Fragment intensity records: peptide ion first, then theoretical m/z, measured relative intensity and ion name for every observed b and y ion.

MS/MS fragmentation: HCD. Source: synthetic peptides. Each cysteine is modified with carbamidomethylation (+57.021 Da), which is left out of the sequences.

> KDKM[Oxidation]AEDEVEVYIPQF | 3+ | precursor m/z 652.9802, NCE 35
peak 166.0863 / 1000 (y1)
peak 244.1292 / 76 (b2)
peak 294.1448 / 183 (y2)
peak 372.2242 / 23 (b3)
peak 391.1976 / 872 (y3)
peak 417.6867 / 26 (b7 2+)
peak 482.2080 / 89 (b8 2+)
peak 504.2816 / 19 (y4)
peak 519.2595 / 24 (b4)
peak 531.7422 / 179 (b9 2+)
peak 590.2966 / 31 (b5)
peak 596.2635 / 567 (b10 2+)
peak 645.7977 / 392 (b11 2+)
peak 719.3392 / 58 (b6)
peak 727.3294 / 155 (b12 2+)
peak 783.8715 / 28 (b13 2+)
peak 834.3662 / 54 (b7)
peak 963.4088 / 62 (b8)
peak 1062.4772 / 62 (b9)
peak 1191.5198 / 83 (b10)
peak 1290.5883 / 62 (b11)
peak 1453.6515 / 22 (b12)

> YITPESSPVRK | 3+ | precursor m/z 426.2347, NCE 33
peak 147.1128 / 32 (y1)
peak 250.1712 / 241 (y4 2+)
peak 277.1547 / 226 (b2)
peak 293.6872 / 33 (y5 2+)
peak 303.2139 / 45 (y2)
peak 337.2032 / 28 (y6 2+)
peak 378.2024 / 74 (b3)
peak 401.7245 / 55 (y7 2+)
peak 402.2823 / 74 (y3)
peak 450.2509 / 1000 (y8 2+)
peak 499.3351 / 554 (y4)
peak 500.7747 / 297 (y9 2+)
peak 586.3671 / 207 (y5)
peak 604.2977 / 8 (b5)
peak 673.3992 / 761 (y6)
peak 802.4418 / 476 (y7)
peak 899.4945 / 187 (y8)

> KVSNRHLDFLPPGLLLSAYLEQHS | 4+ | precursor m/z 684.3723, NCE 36
peak 106.0499 / 30 (y1)
peak 228.1707 / 10 (b2)
peak 243.1088 / 279 (y2)
peak 371.1674 / 92 (y3)
peak 388.6823 / 31 (y6 2+)
peak 418.2485 / 8 (b7 2+)
peak 424.2009 / 9 (y7 2+)
peak 429.2456 / 26 (b4)
peak 436.5788 / 21 (b11 3+)
peak 475.7620 / 33 (b8 2+)
peak 487.9369 / 38 (b13 3+)
peak 500.2100 / 168 (y4)
peak 525.6316 / 20 (b14 3+)
peak 549.2961 / 55 (b9 2+)
peak 563.3262 / 14 (b15 3+)
peak 605.8382 / 270 (b10 2+)
peak 613.2940 / 207 (y5)
peak 630.0316 / 15 (b17 3+)
peak 653.7107 / 11 (b18 3+)
peak 654.3646 / 173 (b11 2+)
peak 702.8909 / 20 (b12 2+)
peak 722.4056 / 22 (b6)
peak 731.4017 / 711 (b13 2+)
peak 776.3574 / 246 (y6)
peak 787.9437 / 1000 (b14 2+)
peak 835.4897 / 19 (b7)
peak 844.4858 / 389 (b15 2+)
peak 847.3945 / 132 (y7)
peak 901.0278 / 38 (b16 2+)
peak 934.4265 / 224 (y8)
peak 944.5438 / 11 (b17 2+)
peak 950.5167 / 34 (b8)
peak 980.0624 / 17 (b18 2+)
peak 1047.5105 / 55 (y9)
peak 1061.5940 / 18 (b19 2+)
peak 1097.5851 / 15 (b9)
peak 1182.6573 / 28 (b21 2+)
peak 1210.6691 / 184 (b10)

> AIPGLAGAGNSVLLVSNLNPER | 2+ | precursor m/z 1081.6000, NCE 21
peak 175.1190 / 20 (y1)
peak 185.1284 / 7 (b2)
peak 282.1812 / 3 (b3)
peak 304.1616 / 3 (y2)
peak 339.2027 / 37 (b4)
peak 401.2143 / 133 (y3)
peak 452.2867 / 54 (b5)
peak 515.2573 / 61 (y4)
peak 523.3239 / 91 (b6)
peak 580.3453 / 26 (b7)
peak 628.3413 / 14 (y5)
peak 651.3824 / 69 (b8)
peak 708.4039 / 16 (b9)
peak 742.3842 / 29 (y6)
peak 820.4418 / 3 (y16 2+)
peak 822.4468 / 17 (b10)
peak 829.4163 / 166 (y7)
peak 855.9603 / 9 (y17 2+)
peak 909.4789 / 15 (b11)
peak 912.5023 / 5 (y18 2+)
peak 928.4847 / 66 (y8)
peak 941.0131 / 3 (y19 2+)
peak 989.5394 / 1000 (y20 2+)
peak 1008.5472 / 35 (b12)
peak 1041.5687 / 53 (y9)
peak 1121.6313 / 27 (b13)
peak 1154.6528 / 54 (y10)
peak 1234.7155 / 32 (b14)
peak 1253.7212 / 17 (y11)
peak 1333.7838 / 55 (b15)
peak 1340.7533 / 21 (y12)
peak 1420.8158 / 6 (b16)
peak 1454.7961 / 15 (y13)
peak 1511.8176 / 44 (y14)
peak 1582.8547 / 13 (y15)
peak 1639.8762 / 40 (y16)
peak 1647.9429 / 10 (b18)
peak 1710.9133 / 21 (y17)
peak 1761.9857 / 14 (b19)
peak 1881.0188 / 2 (y19)

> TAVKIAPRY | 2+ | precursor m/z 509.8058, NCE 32
peak 173.0921 / 436 (b2)
peak 182.0812 / 40 (y1)
peak 272.1605 / 83 (b3)
peak 292.6920 / 12 (b6 2+)
peak 310.1818 / 4 (y5 2+)
peak 338.1823 / 7 (y2)
peak 341.2183 / 6 (b7 2+)
peak 374.2292 / 262 (y6 2+)
peak 400.2554 / 31 (b4)
peak 419.2689 / 31 (b8 2+)
peak 423.7634 / 162 (y7 2+)
peak 435.2350 / 123 (y3)
peak 459.2820 / 86 (y8 2+)
peak 506.2722 / 556 (y4)
peak 513.3395 / 92 (b5)
peak 584.3766 / 67 (b6)
peak 619.3562 / 1000 (y5)
peak 747.4512 / 587 (y6)
peak 846.5196 / 194 (y7)
peak 917.5567 / 13 (y8)

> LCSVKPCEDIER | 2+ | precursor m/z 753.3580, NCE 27
peak 175.1190 / 310 (y1)
peak 460.2224 / 179 (b4)
peak 616.8006 / 199 (y10 2+)
peak 696.8159 / 153 (y11 2+)
peak 821.3458 / 155 (y6)
peak 918.3986 / 1000 (y7)
peak 1046.4935 / 196 (y8)
peak 1232.5940 / 322 (y10)

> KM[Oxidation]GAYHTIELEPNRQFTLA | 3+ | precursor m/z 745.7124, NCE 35
peak 203.1390 / 186 (y2)
peak 352.6629 / 427 (b6 2+)
peak 403.1867 / 635 (b7 2+)
peak 459.7287 / 120 (b8 2+)
peak 524.2501 / 357 (b9 2+)
peak 567.2595 / 239 (b5)
peak 580.7921 / 155 (b10 2+)
peak 704.3185 / 106 (b6)
peak 946.5105 / 1000 (y8)
peak 1075.5531 / 277 (y9)
peak 1188.6372 / 176 (y10)
peak 1317.6797 / 171 (y11)

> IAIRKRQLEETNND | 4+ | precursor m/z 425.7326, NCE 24
peak 134.0448 / 515 (y1)
peak 185.1284 / 125 (b2)
peak 248.0877 / 63 (y2)
peak 370.2365 / 128 (b9 3+)
peak 413.2507 / 782 (b10 3+)
peak 433.7878 / 34 (b7 2+)
peak 446.9333 / 600 (b11 3+)
peak 484.9476 / 507 (b12 3+)
peak 490.3298 / 47 (b8 2+)
peak 522.9619 / 135 (b13 3+)
peak 554.8511 / 359 (b9 2+)
peak 619.3724 / 864 (b10 2+)
peak 669.8962 / 463 (b11 2+)
peak 726.9177 / 1000 (b12 2+)

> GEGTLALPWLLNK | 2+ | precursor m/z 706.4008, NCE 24
peak 147.1128 / 29 (y1)
peak 187.0713 / 91 (b2)
peak 244.0928 / 54 (b3)
peak 261.1557 / 124 (y2)
peak 345.1405 / 129 (b4)
peak 374.2398 / 93 (y3)
peak 385.7316 / 4 (y6 2+)
peak 442.2737 / 5 (y7 2+)
peak 458.2245 / 96 (b5)
peak 487.3239 / 57 (y4)
peak 529.2617 / 105 (b6)
peak 534.3342 / 7 (y9 2+)
peak 584.8581 / 7 (y10 2+)
peak 613.3688 / 14 (y11 2+)
peak 642.3457 / 172 (b7)
peak 673.4032 / 26 (y5)
peak 677.8901 / 2 (y12 2+)
peak 739.3985 / 7 (b8)
peak 770.4559 / 1000 (y6)
peak 883.5400 / 413 (y7)
peak 925.4778 / 14 (b9)
peak 954.5771 / 573 (y8)
peak 1038.5619 / 30 (b10)
peak 1067.6611 / 227 (y9)
peak 1151.6459 / 24 (b11)
peak 1168.7089 / 21 (y10)
peak 1225.7303 / 67 (y11)
peak 1265.6888 / 9 (b12)